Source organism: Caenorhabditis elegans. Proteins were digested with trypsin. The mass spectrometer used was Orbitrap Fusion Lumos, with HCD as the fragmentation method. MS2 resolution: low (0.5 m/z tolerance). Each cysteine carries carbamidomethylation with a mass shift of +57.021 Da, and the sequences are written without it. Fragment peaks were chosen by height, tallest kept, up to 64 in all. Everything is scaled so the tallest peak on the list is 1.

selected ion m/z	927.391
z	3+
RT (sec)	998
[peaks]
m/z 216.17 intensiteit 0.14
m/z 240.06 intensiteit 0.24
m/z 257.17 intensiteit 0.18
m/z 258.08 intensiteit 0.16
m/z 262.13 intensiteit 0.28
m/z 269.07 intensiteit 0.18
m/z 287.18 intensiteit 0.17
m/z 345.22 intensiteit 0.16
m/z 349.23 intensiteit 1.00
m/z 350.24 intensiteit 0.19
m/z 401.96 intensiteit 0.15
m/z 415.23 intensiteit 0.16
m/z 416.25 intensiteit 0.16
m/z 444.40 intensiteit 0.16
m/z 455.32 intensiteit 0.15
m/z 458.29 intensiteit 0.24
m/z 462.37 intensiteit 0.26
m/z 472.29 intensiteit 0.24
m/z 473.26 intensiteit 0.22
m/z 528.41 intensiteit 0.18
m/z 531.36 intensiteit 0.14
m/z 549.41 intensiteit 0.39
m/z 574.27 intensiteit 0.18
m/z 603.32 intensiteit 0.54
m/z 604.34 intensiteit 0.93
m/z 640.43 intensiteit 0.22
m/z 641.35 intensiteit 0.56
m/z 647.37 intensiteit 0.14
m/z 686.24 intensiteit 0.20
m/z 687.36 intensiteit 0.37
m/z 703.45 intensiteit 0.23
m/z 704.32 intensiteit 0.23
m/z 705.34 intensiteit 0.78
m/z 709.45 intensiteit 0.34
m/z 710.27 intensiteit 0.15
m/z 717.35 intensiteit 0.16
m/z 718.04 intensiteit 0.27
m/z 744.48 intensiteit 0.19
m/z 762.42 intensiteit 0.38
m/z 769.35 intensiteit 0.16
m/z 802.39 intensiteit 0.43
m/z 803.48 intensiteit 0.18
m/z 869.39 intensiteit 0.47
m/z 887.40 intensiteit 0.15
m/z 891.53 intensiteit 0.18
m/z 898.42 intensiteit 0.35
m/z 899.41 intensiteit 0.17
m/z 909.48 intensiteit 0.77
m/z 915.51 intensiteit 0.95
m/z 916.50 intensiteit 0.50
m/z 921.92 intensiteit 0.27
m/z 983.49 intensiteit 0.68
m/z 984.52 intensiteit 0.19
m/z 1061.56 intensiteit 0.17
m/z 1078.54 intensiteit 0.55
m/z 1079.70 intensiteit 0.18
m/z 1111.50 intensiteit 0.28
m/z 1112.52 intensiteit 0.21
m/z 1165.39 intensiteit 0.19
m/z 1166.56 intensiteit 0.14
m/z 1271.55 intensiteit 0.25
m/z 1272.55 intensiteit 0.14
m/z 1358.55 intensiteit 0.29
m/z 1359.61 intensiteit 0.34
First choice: QACRNTAIYSQESCQNCCSISSR, 99%
Modified residues: only the fixed ones | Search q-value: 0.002 | Protein's organism: Caenorhabditis elegans
Interpreted peaks: 349.23 -> y3 | 915.51 -> b8 | 983.49 -> y8 | 1078.54 -> b9 | 916.50 -> b8 M+1 | 869.39 -> y7 | 802.39 -> b7 | 549.41 -> y5 | 898.42 -> b8-NH3 | 709.45 -> y6 | 1358.55 -> y11 | 1111.50 -> y9 | 262.13 -> y2 | 462.37 -> y4 | 1271.55 -> y10 | 458.29 -> b8²⁺ | 1112.52 -> y9 M+1 | 984.52 -> y8 M+1 | 744.48 -> y12²⁺ | 350.24 -> y3 M+1 | 1079.70 -> b9 M+1 | 803.48 -> b7 M+1 | 1061.56 -> b9-NH3 | 444.40 -> y4-H2O | 710.27 -> y6 M+1 | 401.96 -> b7²⁺ | 1272.55 -> y10 M+1 | 531.36 -> y5-H2O | 647.37 -> b11²⁺